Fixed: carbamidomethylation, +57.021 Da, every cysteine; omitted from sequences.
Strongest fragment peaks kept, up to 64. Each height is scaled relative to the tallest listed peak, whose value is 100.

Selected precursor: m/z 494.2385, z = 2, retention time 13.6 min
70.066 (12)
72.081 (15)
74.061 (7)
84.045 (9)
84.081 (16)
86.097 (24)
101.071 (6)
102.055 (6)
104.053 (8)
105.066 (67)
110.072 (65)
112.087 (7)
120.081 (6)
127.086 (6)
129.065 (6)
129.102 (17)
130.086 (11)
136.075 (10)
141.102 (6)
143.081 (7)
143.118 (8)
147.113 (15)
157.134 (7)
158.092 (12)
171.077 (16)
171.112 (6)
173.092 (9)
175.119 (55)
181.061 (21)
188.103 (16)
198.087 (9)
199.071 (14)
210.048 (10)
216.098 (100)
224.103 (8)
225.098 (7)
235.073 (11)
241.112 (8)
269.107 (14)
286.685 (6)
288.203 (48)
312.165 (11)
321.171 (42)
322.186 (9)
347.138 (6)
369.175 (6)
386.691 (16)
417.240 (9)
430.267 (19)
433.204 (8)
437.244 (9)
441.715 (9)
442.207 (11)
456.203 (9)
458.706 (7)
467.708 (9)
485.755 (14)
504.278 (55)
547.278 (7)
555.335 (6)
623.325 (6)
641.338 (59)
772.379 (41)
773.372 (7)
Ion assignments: 216.10 [b(2)], 110.07 [immonium H], 641.34 [y(5)], 175.12 [y(1)], 504.28 [y(4)], 288.20 [y(2)], 321.17 [y(5) 2+], 772.38 [y(6)], 86.10 [immonium L/I], 188.10 [a(2)], 386.69 [y(6) 2+], 199.07 [b(2)-NH3], 269.11 [int MH], 158.09 [y(1)-NH3], 442.21 [y(7)-NH3 2+], 312.17 [y(5)-H2O 2+], 84.05 [immonium E-H2O], 441.72 [y(7)-H2O 2+], 198.09 [b(2)-H2O], 104.05 [immonium M], 241.11 [int MH-CO], 112.09 [immonium R-NH3], 225.10 [int HS], 101.07 [immonium Q], 347.14 [b(3)], 102.06 [immonium E], 623.33 [y(5)-H2O]
Possible sequences:
1. SQMHSELR (secure)
Theoretical neutral mass: 986.4604 Da
Error: +2.1 ppm
Share of listed intensity explained: 61%
Source protein: Nematode cuticle collagen N-terminal domain-containing protein (col-122, Q22183)
Precursor neutral mass: 986.462 Da
Order taken from the database: S1-Q2, S5-E6

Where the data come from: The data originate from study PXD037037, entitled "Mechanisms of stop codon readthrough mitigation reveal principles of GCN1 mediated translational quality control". Species listed for the study: Caenorhabditis elegans and Homo sapiens. Digestion protease: trypsin. Fragmentation was carried out by HCD, with Q Exactive HF as the instrument.